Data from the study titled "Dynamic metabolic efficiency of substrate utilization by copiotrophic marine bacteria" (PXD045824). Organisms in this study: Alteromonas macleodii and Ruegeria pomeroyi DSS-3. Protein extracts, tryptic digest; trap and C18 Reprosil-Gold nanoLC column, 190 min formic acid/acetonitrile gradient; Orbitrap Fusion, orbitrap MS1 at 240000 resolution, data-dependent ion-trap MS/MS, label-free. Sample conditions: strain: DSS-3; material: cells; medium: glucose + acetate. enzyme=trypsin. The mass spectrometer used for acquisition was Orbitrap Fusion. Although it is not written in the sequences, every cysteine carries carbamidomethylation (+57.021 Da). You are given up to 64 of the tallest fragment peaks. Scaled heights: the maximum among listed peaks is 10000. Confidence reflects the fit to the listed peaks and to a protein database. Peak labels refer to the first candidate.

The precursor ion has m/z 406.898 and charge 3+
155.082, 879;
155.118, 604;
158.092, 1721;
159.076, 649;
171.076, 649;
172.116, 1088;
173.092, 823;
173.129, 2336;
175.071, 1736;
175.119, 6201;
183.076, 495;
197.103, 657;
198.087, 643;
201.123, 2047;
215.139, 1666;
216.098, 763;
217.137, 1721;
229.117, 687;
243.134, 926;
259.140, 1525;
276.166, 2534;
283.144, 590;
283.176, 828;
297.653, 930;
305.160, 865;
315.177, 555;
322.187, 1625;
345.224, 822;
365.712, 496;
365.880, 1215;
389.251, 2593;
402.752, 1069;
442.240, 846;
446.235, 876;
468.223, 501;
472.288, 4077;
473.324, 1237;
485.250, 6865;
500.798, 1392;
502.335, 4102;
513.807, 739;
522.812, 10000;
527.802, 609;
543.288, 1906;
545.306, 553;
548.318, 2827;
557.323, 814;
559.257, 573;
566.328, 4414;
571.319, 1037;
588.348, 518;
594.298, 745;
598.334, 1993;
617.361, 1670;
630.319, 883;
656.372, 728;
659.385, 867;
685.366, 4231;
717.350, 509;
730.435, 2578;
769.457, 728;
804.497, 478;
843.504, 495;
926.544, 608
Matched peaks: y1 = 175.119, y2 = 276.166, y3 = 389.251, y4 = 502.335, y5 = 617.361, y8^2 = 472.288, y9^2 = 522.812, y10^2 = 566.328, b2 = 175.071, b7 = 717.350, y1-NH3 = 158.092, y2-NH3 = 259.140, y8-NH3 = 926.544, y9-H2O^2 = 513.807, y10-H2O^2 = 557.323, int. TG = 159.076, int. LD-CO = 201.123, int. LT = 215.139, int. LD = 229.117, int. TGR = 315.177, int. GRLD = 442.240
Rank 1: SSTGRLDLLTR
Certainty: secure, 99%
Also possible: none
Modified residues: none
Formula: C50H91N17O18
Share of listed intensity explained: 49%
Backbone bonds with an ion: 8 of 10
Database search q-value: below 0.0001
Protein: 2''-deoxycytidine 5''-triphosphate deaminase-like protein (SPO2498, Q5LQJ2)
Probably co-isolated: MIELAADKGIR, charge 3, m/z 406.23; its peaks: y3 = 345.224, y5 = 588.348, y6 = 659.385, y8 = 843.504